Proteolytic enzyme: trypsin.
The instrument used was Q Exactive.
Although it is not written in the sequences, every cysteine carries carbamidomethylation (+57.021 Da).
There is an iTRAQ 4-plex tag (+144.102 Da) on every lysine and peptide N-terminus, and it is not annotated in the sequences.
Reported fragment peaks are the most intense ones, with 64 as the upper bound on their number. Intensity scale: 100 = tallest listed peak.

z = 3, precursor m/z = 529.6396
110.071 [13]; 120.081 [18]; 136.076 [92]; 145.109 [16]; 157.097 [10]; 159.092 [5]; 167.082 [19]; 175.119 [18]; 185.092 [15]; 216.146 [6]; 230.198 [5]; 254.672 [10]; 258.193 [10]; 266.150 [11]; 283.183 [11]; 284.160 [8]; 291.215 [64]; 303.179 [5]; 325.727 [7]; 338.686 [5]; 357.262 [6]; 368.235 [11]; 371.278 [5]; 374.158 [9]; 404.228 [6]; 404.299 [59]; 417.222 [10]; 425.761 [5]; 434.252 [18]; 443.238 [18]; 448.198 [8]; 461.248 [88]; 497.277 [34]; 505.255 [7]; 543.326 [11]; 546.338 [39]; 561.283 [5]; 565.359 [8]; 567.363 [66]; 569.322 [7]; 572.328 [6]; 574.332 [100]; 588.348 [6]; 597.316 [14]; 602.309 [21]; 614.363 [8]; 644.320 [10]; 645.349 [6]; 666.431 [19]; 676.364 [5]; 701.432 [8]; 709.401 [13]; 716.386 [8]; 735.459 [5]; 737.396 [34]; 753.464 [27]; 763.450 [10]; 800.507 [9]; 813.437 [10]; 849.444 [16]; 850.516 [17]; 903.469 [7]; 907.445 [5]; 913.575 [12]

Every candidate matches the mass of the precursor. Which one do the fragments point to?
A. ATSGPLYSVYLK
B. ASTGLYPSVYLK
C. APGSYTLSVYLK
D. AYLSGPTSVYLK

Answer: B (ASTGLYPSVYLK).

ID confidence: 99%
Matched peaks: [(291.215, "y1"), (404.299, "y2"), (567.363, "y3"), (666.431, "y4"), (753.464, "y5"), (850.516, "y6"), (425.761, "y6(2+)"), (216.146, "b1"), (303.179, "b2"), (404.228, "b3"), (461.248, "b4"), (574.332, "b5"), (737.396, "b6"), (735.459, "y5-H2O"), (443.238, "b4-H2O"), (903.469, "b8-H2O"), (546.338, "a5"), (709.401, "a6"), (157.097, "internal PS-CO"), (167.082, "internal PS-H2O"), (185.092, "internal PS"), (266.150, "internal PSV-H2O"), (284.160, "internal PSV"), (136.076, "immonium Y"), (145.109, "tag ion")]